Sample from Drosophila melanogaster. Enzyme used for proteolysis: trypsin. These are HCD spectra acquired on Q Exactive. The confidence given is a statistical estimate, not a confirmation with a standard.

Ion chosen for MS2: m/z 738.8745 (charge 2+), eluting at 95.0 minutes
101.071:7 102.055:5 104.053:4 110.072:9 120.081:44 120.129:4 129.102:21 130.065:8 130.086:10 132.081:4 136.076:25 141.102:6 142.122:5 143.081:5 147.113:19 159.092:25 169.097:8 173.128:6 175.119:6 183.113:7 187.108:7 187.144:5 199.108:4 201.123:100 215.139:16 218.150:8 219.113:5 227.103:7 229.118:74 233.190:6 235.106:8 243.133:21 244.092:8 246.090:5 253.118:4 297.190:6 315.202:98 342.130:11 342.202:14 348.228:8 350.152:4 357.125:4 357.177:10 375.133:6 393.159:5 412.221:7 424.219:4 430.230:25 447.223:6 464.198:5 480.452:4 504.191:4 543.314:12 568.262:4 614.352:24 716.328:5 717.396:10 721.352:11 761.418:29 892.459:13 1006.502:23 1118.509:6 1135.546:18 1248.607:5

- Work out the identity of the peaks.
  102.06 → immonium E
104.05 → immonium M
120.08 → immonium F
129.10 → y1-H2O
130.09 → y1-NH3
141.10 → internal-PA-CO
147.11 → y1
169.10 → internal-PA
201.12 → a2
215.14 → internal-LE-CO
218.15 → y2
219.11 → internal-FA
229.12 → b2
243.13 → internal-LE
244.09 → internal-EN
246.09 → internal-NM
297.19 → y3-H2O
315.20 → y3
342.20 → b3
350.15 → internal-MFA
357.13 → internal-ENM-H2O
357.18 → internal-LEN
375.13 → internal-ENM
393.16 → internal-NMF
412.22 → y4-H2O
430.23 → y4
447.22 → internal-FALD
464.20 → internal-NMFA
543.31 → y5
568.26 → b5-NH3
614.35 → y6
716.33 → b6
761.42 → y7
892.46 → y8
1006.50 → y9
1118.51 → y10-NH3
1135.55 → y10

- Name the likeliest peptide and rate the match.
  DLLENMFALDPAK
Confidence: near certain, 99%
Runners-up: none in contention

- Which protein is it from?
  Serine/threonine-protein kinase PRP4 homolog (Prp4k, X2JAG8), residues 883 to 895.

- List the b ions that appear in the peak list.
  b2, b3 and b6.

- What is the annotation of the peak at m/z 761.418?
  m/z 761.418 is assigned as y7, that is, the last 7 residues (FALDPAK), charge 1+.

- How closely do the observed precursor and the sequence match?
  Since the calculated m/z is 738.8738, the error works out to +1.0 ppm.